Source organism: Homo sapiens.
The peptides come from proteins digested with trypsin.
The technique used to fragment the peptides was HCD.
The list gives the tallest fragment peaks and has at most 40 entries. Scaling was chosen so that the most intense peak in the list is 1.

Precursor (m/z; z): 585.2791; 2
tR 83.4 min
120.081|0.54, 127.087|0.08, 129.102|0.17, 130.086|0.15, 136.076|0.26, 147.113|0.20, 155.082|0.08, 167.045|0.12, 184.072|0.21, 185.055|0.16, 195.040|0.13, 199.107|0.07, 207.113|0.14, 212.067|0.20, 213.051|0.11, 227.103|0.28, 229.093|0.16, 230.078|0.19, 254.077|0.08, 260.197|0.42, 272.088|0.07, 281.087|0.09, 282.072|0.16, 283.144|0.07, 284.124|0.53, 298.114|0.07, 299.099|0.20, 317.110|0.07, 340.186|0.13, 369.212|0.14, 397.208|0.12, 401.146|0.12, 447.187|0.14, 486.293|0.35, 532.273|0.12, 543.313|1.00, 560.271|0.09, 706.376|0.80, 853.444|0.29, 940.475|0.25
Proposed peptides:
1. N(+0.98)NSFYGPELK, 60%
2. NN(+0.98)SFYGPELK, 40%
From protein: Xanthine dehydrogenase/oxidase (XDH, P47989); Position in protein: 705-714; Species: Homo sapiens; Observed mass: 1168.544 Da
Peak identities, assuming the first: 147.11 = y1; 260.20 = y2; 486.29 = y4; 543.31 = y5; 706.38 = y6; 853.44 = y7; 940.48 = y8; 230.08 = b2; 317.11 = b3; 129.10 = y1-H2O; 130.09 = y1-NH3; 212.07 = b2-H2O; 213.05 = b2-NH3; 299.10 = b3-H2O; 127.09 = int. GP-CO; 155.08 = int. GP; 199.11 = int. PE-CO; 227.10 = int. PE; 284.12 = int. GPE; 340.19 = int. PEL; 397.21 = int. GPEL; 447.19 = int. YGPE; 120.08 = imm(F); 136.08 = imm(Y)